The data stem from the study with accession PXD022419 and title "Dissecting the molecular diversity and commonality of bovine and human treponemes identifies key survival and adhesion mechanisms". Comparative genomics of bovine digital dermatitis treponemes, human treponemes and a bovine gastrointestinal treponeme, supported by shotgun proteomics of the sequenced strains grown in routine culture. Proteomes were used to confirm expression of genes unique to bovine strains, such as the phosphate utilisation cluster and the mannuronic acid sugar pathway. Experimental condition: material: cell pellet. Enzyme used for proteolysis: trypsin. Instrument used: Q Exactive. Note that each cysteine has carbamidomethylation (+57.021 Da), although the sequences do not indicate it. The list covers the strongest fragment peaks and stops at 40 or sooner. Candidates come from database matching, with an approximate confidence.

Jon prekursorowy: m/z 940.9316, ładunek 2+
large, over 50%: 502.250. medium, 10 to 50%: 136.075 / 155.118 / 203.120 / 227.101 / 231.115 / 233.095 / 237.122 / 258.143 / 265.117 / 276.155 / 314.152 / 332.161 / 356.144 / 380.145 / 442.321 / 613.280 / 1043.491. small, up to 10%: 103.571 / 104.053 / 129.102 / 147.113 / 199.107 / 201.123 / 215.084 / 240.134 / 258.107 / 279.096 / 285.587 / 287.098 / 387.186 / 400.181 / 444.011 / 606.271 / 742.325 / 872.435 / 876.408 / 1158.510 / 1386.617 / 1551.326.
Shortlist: {"VMTYDLDGNLQEPEEK": 0.99}
PTMs: none
Theoretical neutral mass: 1879.8510 Da
Precursor mass error: -1.2 ppm
Explained intensity: 85%
Bond coverage: 9 of 15
Source protein: Ig-like domain-containing protein (HMPREF9195_00071, A0AA87TFY7)
Precursor neutral mass: 1879.849 Da
Order not shown by the fragments: V1-M2, D5-L6, G8-N9, L10-E12, P13-E14
Labelled peaks: 147.113 is y1 | 276.155 is y2 | 502.250 is y4 | 872.435 is y7 | 1043.491 is y9 | 1158.510 is y10 | 1386.617 is y12 | 231.115 is b2 | 332.161 is b3 | 129.102 is y1-H2O | 258.143 is y2-H2O | 387.186 is y3-H2O | 613.280 is y5-H2O | 742.325 is y6-NH3 | 314.152 is b3-H2O | 203.120 is a2 | 199.107 is internal EP-CO | 215.084 is internal MT-H2O | 227.101 is internal EP | 233.095 is internal MT | 237.122 is internal TY-CO | 258.107 is internal QE | 265.117 is internal TY | 279.096 is internal YD | 287.098 is internal DGN | 356.144 is internal EPE | 380.145 is internal TYD | 400.181 is internal LDGN | 104.053 is immonium M | 136.075 is immonium Y